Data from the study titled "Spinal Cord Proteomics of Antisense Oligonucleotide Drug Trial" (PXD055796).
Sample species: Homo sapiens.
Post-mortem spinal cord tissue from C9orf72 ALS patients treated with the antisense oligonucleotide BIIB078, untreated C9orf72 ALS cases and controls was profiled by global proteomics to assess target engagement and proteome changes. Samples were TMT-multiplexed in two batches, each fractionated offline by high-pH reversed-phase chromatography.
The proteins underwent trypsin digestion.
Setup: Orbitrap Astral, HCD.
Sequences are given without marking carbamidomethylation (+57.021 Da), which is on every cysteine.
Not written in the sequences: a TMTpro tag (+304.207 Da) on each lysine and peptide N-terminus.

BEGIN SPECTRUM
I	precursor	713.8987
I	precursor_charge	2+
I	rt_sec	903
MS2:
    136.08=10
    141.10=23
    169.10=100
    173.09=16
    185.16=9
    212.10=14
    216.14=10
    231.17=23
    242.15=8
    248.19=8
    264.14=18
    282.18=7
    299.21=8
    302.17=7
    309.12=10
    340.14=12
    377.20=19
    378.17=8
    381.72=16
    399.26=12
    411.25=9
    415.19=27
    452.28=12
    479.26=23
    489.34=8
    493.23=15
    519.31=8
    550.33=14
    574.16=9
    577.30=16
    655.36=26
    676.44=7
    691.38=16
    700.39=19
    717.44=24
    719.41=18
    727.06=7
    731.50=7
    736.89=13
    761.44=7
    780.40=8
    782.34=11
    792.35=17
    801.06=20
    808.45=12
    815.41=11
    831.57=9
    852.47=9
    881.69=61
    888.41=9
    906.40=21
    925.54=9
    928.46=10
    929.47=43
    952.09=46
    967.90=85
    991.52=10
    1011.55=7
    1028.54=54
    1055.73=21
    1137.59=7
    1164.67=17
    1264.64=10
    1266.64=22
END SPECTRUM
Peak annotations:
231.17  y(2)
399.26  y(4)
452.28  b(1)
700.39  b(3)
815.41  b(4)
929.47  b(5)
1028.54  b(6)
Likeliest peptide: FFTDNVPALV
Chance of being right: 0.99
Next best: none close
Elemental formula: C62[13C]7H104N12[15N]2O18
Mass error: -0.0 ppm
Cleavages seen: 6 of 9
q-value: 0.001
Organism: Homo sapiens
Termini: one end was not made by the enzyme
Residues whose order the peaks leave open: F2-T3, P7-A8, L9-V10